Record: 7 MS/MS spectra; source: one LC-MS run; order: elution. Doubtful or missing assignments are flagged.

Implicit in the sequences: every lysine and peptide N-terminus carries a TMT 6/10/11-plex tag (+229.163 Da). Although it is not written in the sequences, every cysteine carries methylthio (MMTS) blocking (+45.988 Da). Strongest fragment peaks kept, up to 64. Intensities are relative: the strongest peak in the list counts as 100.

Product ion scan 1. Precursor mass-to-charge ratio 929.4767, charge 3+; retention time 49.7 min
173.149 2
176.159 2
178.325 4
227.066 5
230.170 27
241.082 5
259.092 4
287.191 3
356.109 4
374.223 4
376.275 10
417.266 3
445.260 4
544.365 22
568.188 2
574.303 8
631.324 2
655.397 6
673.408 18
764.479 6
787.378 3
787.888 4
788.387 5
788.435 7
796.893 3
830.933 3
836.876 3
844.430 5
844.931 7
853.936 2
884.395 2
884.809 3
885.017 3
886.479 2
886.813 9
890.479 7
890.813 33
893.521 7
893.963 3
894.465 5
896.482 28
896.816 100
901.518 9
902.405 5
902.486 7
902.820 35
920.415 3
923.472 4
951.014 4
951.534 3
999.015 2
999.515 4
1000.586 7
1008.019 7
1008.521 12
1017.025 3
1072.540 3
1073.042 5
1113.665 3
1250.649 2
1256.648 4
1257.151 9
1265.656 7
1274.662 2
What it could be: {"GSAEGS(ph)SDEEGKLVIDEPAK selected as M+1": 0.50, "GSAEGSS(ph)DEEGKLVIDEPAK selected as M+1": 0.50}
Same sequence; the site is what is uncertain.
Annotation for the leading candidate: 230.17 tag ion | 287.19 b1 | 374.22 b2 | 376.28 y1 | 417.27 a3 | 445.26 b3 | 544.37 y3 | 574.30 b4 | 631.32 b5 | 655.40 y4-18 | 673.41 y4 | 764.48 y10(2+) | 787.38 b7-98 | 787.89 b12-98(2+) | 788.39 b12-98(2+) M+1 | 788.44 y5 | 836.88 b12(2+) | 844.43 b13-98(2+) | 844.93 b13-98(2+) M+1 | 893.52 y12(2+) | 893.96 b14-98(2+) | 894.47 b14-98(2+) M+1 | 896.48 p-98(3+) | 896.82 p-98(3+) M+1 | 901.52 y6 | 902.41 b8-98 | 923.47 p-17(3+) | 1000.59 y7 | 1008.02 b16-98(2+) | 1008.52 b16-98(2+) M+1 | 1072.54 b17-98(2+) | 1073.04 b17-98(2+) M+1 | 1113.67 y8

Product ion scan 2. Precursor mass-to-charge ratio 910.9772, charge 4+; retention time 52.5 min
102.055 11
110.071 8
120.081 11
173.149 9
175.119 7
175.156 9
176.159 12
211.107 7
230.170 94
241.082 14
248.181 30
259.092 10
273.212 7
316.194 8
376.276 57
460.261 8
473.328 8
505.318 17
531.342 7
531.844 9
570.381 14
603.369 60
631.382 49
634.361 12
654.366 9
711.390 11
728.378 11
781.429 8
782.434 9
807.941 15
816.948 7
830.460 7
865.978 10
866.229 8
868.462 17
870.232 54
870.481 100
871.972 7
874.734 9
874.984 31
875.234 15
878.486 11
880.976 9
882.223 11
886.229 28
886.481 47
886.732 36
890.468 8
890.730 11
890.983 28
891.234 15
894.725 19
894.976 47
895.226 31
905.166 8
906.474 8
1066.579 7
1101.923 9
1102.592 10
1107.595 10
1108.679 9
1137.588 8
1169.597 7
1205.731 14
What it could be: {"TEGGAT(ph)VTVKDDQVFSM(ox)NPPKYDK selected as M+1": 0.60, "TEGGATVT(ph)VKDDQVFSM(ox)NPPKYDK selected as M+1": 0.10, "something unlisted": 0.30}
Same sequence; the site is what is uncertain.
Annotation for the leading candidate: 102.06 imm(E) | 120.08 imm(F) | 230.17 tag ion | 376.28 y1 | 460.26 b2 | 603.37 y6(2+) | 654.37 y3 | 728.38 b6-98 | 807.94 b12-98(2+) | 871.97 b13-98(2+) | 886.23 p-98(4+) | 886.48 p-98(4+) M+1 | 886.73 p-98(4+) M+2 | 894.73 p-64(4+) | 894.98 p-64(4+) M+1 | 895.23 p-64(4+) M+2 | 906.47 p-17(4+) | 1108.68 y5 | 1205.73 y6

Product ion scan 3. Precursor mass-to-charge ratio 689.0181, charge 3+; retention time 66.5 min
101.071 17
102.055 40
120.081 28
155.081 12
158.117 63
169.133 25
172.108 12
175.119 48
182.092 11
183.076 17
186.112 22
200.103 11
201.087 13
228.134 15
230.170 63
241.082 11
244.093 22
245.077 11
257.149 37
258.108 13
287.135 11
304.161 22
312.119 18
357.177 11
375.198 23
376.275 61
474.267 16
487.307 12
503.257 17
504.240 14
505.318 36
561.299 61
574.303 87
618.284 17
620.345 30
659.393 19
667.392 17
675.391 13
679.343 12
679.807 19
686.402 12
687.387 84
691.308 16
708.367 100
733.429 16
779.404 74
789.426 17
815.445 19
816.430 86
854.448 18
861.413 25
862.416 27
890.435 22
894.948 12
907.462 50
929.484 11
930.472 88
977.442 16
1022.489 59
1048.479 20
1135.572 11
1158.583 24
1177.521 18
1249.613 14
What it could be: {"QTN(deam)LENLDQAFSVAER": 0.80, "Q(deam)TNLENLDQAFSVAER": 0.15}
Same sequence; the site is what is uncertain.
Annotation for the leading candidate: 101.07 imm(Q) | 102.06 imm(E) | 120.08 imm(F) | 172.11 internal-QA-28 | 175.12 y1 | 183.08 internal-AE-18 | 200.10 internal-QA | 201.09 internal-AE | 228.13 internal-NL | 230.17 tag ion | 244.09 internal-EN | 287.14 y2-17 | 304.16 y2 | 357.18 internal-LEN | 375.20 y3 | 474.27 y4 | 561.30 y5 | 574.30 b3 | 659.39 a4 | 687.39 b4 | 708.37 y6 | 779.40 y7 | 816.43 b5 | 890.44 y8-17 | 907.46 y8 | 930.47 b6 | 1022.49 y9 | 1135.57 y10 | 1158.58 b8 | 1249.61 y11

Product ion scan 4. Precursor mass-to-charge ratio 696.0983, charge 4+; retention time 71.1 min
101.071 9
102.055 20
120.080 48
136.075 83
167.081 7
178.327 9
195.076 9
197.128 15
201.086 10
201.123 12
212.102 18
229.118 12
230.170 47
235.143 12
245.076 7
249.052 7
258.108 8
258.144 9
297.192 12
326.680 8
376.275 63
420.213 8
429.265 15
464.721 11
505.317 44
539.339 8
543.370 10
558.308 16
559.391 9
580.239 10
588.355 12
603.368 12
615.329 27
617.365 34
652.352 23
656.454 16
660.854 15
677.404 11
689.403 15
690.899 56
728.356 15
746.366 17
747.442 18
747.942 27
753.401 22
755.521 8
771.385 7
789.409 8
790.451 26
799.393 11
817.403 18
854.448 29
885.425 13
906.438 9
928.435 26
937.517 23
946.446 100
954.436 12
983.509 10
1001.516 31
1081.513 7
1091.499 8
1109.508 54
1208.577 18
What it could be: {"W(ox)GEAGAEYVVESTGVFTTM(ox)EK": 0.70, "something unlisted": 0.30}
Annotation: 102.06 imm(E) | 120.08 imm(F) | 136.08 imm(Y) | 201.09 internal-EA | 201.12 internal-VE-28 | 229.12 internal-VE | 230.17 tag ion | 258.11 internal-GEA | 258.14 internal-TGV | 326.68 y3(2+) | 376.28 y1 | 505.32 y2 | 588.36 y3-64 | 652.35 y3 | 689.40 y4-64 | 728.36 b5-18 | 746.37 b5 | 753.40 y4 | 789.41 a6 | 790.45 y5-64 | 799.39 b6-18 | 817.40 b6 | 854.45 y5 | 928.44 b7-18 | 937.52 y6-64 | 946.45 b7 | 983.51 y6-18 | 1001.52 y6 | 1081.51 a8 | 1091.50 b8-18 | 1109.51 b8 | 1208.58 b9

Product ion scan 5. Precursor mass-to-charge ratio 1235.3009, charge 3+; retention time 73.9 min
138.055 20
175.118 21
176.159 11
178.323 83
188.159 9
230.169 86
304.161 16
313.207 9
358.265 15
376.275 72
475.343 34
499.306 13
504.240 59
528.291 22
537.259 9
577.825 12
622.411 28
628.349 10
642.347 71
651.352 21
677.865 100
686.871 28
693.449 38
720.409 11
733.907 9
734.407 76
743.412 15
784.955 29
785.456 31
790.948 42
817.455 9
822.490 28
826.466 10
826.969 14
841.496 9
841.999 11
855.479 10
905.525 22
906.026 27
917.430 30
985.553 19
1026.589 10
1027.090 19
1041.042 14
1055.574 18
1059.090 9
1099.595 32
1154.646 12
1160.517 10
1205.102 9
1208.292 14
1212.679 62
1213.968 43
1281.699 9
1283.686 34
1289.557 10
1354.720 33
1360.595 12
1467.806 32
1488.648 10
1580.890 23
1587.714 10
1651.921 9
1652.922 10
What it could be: {"M(ox)VSLLQEKN(deam)DLQLQVQAEQDNLADAEER selected as M+1": 0.50, "M(ox)VSLLQ(deam)EKNDLQLQVQAEQDNLADAEER selected as M+1": 0.15, "M(ox)VSLLQEKNDLQLQVQAEQDNLADAEER selected as M+2": 0.15, "something unlisted": 0.20}
Deamidation and a 13C precursor both add about 1 Da.
Annotation for the leading candidate: 175.12 y1 | 230.17 tag ion | 304.16 y2 | 499.31 b3-64 | 504.24 y4 | 917.43 y8 | 985.55 b13-18(2+) | 1160.52 y10 | 1289.56 y11 | 1360.60 y12 | 1488.65 y13 | 1587.71 y14

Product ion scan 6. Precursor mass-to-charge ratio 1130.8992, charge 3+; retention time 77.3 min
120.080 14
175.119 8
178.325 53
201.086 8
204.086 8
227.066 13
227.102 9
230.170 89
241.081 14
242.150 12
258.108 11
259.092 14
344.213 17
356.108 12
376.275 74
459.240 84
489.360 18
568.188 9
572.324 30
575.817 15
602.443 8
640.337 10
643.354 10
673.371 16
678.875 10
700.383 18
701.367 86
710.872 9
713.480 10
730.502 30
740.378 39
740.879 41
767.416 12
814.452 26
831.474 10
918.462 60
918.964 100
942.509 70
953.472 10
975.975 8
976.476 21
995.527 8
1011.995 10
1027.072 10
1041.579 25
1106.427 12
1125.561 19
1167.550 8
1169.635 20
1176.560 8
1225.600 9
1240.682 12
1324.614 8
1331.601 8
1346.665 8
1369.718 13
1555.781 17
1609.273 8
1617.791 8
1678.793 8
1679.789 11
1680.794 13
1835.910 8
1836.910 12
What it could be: {"NDLQ(deam)LQVQAEADGLADAEERCDQLIK": 0.98}
Annotation: 201.09 internal-AE | 230.17 tag ion | 241.08 internal-EE-18 | 242.15 internal-LQ | 258.11 internal-ADA | 259.09 internal-EE | 344.21 b1 | 376.28 y1 | 459.24 b2 | 489.36 y2 | 572.32 b3 | 575.82 y7(2+) | 602.44 y3 | 640.34 y8(2+) | 673.37 a4 | 701.37 b4 | 713.48 y4-17 | 730.50 y4 | 740.38 y10(2+) | 740.88 y10(2+) M+1 | 814.45 b5 | 918.46 y14(2+) | 918.96 y14(2+) M+1 | 942.51 b6 | 975.98 y15(2+) | 1041.58 b7 | 1169.64 b8 | 1240.68 b9 | 1369.72 b10 | 1555.78 b12 | 1835.91 y14 | 1836.91 y14 M+1

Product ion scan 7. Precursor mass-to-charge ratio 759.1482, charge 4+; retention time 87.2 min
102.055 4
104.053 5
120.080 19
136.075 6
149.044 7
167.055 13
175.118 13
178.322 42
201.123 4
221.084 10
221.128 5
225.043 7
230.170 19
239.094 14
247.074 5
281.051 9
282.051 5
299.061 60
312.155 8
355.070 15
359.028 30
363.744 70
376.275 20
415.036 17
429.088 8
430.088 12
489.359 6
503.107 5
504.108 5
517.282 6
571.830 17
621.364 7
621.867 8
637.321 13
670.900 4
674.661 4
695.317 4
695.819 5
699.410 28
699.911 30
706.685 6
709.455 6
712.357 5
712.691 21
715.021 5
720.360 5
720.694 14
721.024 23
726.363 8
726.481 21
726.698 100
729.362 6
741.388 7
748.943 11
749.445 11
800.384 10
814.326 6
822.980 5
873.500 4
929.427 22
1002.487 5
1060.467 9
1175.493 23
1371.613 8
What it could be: {"FMEYEMDLTFVGVVGMLDPPRK selected as M+1": 0.99}
Annotation: 102.06 imm(E) | 104.05 imm(M) | 120.08 imm(F) | 136.08 imm(Y) | 230.17 tag ion | 363.74 y4(2+) | 376.28 y1 | 571.83 y8(2+) | 621.36 y9(2+) | 621.87 y9(2+) M+1 | 637.32 b3 | 670.90 y10(2+) | 699.41 y11(2+) | 699.91 y11(2+) M+1 | 709.46 y4-17 | 726.48 y4 | 748.94 y12(2+) | 749.45 y12(2+) M+1 | 800.38 b4 | 929.43 b5 | 1060.47 b6 | 1175.49 b7 | 1371.61 b9-18

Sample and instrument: The sample under study is from Mus musculus. Sample conditions: strain: C57BL/6J; material: quadriceps muscle; extract: TiO2 phosphopeptide enrichment (acetyl-lysine flow-through); sex: female; mixed groups: young, aged, aged + Corylin, pooled reference. Proteolysis was carried out with trypsin. Instrument of acquisition: Orbitrap Fusion Lumos.